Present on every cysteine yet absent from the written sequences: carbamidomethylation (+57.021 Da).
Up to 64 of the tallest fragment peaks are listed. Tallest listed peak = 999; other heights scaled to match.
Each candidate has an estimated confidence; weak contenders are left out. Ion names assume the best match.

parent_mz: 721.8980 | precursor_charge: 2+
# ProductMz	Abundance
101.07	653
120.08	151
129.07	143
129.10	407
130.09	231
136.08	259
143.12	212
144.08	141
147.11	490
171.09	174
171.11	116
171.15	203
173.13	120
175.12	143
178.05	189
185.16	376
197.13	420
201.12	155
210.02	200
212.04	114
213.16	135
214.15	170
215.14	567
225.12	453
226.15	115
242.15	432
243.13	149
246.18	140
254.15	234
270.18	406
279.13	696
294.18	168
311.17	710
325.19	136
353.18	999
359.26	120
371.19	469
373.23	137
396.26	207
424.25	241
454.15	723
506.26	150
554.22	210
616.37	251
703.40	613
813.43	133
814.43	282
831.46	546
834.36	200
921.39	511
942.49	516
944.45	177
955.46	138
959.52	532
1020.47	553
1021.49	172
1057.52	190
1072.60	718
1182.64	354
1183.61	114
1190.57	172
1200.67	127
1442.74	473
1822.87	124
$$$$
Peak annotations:
147.11 → y1
246.18 → y2
359.26 → y3
616.37 → y6
703.40 → y7
831.46 → y8
959.52 → y9
1072.60 → y10
1200.67 → y11
243.13 → b2
371.19 → b3
129.10 → y1-H2O
130.09 → y1-NH3
814.43 → y8-NH3
942.49 → y9-NH3
1182.64 → y11-H2O
1183.61 → y11-NH3
225.12 → b2-H2O
353.18 → b3-H2O
215.14 → a2
101.07 → imm. Q
Peptide candidates:
- E(me)VQLQQSGAELVK	90%
Modified residues: methylation on E1
Theoretical neutral mass: 1441.7777 Da
Mass error: +2.6 ppm
Explained intensity: 45%
Cleavages seen: 9 of 12
Precursor neutral mass: 1441.781 Da
Order taken from the database: E1-V2, G8-E10

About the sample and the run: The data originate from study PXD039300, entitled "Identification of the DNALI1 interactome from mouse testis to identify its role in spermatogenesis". The sample was sourced from Mus musculus. Sample details: material: testis; genotype: Dnali1 knockout; treatment: anti-DNALI1 immunoprecipitation; extract: anti-DNALI1 immunoprecipitate; method: Orbitrap Fusion HCD DDA. Enzyme: trypsin. The software merged each recognised isotope cluster into one peak at charge 1.